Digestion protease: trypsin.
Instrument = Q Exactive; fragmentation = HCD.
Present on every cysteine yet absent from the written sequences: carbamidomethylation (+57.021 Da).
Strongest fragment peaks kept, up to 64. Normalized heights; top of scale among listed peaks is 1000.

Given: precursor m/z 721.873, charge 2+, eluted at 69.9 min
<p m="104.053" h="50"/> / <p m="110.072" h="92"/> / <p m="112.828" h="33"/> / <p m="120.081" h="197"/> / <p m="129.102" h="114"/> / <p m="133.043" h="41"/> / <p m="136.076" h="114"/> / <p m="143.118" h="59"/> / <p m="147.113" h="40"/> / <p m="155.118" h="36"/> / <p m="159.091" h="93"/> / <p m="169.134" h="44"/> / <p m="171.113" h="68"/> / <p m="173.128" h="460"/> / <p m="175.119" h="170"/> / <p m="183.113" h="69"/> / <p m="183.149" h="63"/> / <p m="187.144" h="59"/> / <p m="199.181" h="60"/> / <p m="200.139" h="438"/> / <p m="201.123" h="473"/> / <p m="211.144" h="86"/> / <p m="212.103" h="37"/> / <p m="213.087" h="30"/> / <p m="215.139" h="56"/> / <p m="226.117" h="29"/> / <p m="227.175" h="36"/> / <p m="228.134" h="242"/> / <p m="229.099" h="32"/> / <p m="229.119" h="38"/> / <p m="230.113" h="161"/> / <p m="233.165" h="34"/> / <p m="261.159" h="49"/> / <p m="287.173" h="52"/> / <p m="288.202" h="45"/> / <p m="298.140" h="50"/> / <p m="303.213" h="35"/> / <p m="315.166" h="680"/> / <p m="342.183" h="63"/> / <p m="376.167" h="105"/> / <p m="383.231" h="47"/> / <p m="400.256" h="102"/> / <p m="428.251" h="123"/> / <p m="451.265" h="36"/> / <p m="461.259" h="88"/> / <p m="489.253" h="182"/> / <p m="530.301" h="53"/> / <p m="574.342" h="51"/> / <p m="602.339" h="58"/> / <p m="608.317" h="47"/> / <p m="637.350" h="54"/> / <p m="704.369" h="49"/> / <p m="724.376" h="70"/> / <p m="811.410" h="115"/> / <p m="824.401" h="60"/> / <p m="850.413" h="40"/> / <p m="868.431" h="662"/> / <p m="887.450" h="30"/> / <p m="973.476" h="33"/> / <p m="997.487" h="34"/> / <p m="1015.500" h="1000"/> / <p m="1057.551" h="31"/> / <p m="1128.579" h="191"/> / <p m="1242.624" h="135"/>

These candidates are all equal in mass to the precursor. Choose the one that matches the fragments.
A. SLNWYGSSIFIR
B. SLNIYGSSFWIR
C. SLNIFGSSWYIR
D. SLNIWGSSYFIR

Candidate C: SLNIFGSSWYIR.

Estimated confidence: 99%
Identified fragments: y1 at 175.119, y2 at 288.202, y3 at 451.265, y4 at 637.350, y5 at 724.376, y6 at 811.410, y7 at 868.431, y8 at 1015.500, y9 at 1128.579, y10 at 1242.624, b2 at 201.123, b3 at 315.166, b4 at 428.251, y7-H2O at 850.413, y8-H2O at 997.487, b2-H2O at 183.113, b3-NH3 at 298.140, a2 at 173.128, a3 at 287.173, a4 at 400.256, internal-LN-CO at 200.139, internal-LN at 228.134, internal-IF-CO at 233.165, internal-IF at 261.159, imm. F at 120.081, imm. Y at 136.076, imm. W at 159.091